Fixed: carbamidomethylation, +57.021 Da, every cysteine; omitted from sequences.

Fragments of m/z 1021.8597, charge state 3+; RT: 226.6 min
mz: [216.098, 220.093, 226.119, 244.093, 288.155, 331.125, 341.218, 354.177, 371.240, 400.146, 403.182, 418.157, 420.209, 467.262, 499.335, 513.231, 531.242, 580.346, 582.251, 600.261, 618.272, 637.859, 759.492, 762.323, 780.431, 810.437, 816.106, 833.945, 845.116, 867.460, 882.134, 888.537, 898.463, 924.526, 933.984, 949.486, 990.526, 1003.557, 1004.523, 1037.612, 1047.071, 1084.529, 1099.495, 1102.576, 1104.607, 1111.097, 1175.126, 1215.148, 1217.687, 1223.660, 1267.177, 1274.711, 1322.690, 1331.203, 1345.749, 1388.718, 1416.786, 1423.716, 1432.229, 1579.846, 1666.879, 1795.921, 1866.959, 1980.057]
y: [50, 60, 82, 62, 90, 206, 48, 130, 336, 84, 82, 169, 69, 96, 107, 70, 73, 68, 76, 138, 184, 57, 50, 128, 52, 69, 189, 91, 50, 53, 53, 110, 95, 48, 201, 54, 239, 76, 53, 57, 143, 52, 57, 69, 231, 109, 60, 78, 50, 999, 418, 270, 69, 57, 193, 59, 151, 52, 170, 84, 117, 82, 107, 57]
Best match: SISDQSPQQLLAESYAAGITDEFLKPVR, 99%
Calculated monoisotopic mass: 3062.5560 Da | Explained intensity: 85% | Cleavages seen: 23 of 27 | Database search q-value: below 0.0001 | Residues whose order the peaks leave open: S1-I2, F23-L24, P26-R28
Matched peaks: 216.098 QS internal, 226.119 PQ internal, 244.093 DQ internal, 288.155 b3, 331.125 SDQ internal, 354.177 PQQ internal, 371.240 y3, 403.182 b4, 418.157 SDQS internal, 467.262 PQQL internal, 499.335 y4, 513.231 b5-H2O, 531.242 b5, 580.346 PQQLL internal, 600.261 b6-H2O, 618.272 b6, 637.859 y11²⁺, 759.492 y6, 833.945 y15²⁺, 888.537 y7, 898.463 y16²⁺, 933.984 y17²⁺, 990.526 y18²⁺, 1003.557 y8, 1047.071 y19²⁺, 1084.529 b10, 1102.576 y20-NH3²⁺, 1104.607 y9, 1111.097 y20²⁺, 1175.126 y21²⁺, 1215.148 y22-NH3²⁺, 1217.687 y10, 1223.660 y22²⁺, 1267.177 y23²⁺, 1274.711 y11, 1322.690 y24-NH3²⁺, 1331.203 y24²⁺, 1345.749 y12, 1388.718 y25²⁺, 1416.786 y13, 1423.716 y26-NH3²⁺, 1432.229 y26²⁺, 1579.846 y14, 1666.879 y15, 1795.921 y16, 1866.959 y17, 1980.057 y18

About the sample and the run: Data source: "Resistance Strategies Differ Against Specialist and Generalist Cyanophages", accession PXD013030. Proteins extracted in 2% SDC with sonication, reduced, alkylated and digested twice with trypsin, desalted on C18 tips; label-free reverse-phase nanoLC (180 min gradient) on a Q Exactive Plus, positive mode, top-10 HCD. Sample details: organism: Synechococcus; treatment: cyanophage infection. Cleavage enzyme: trypsin. Dissociation method: HCD.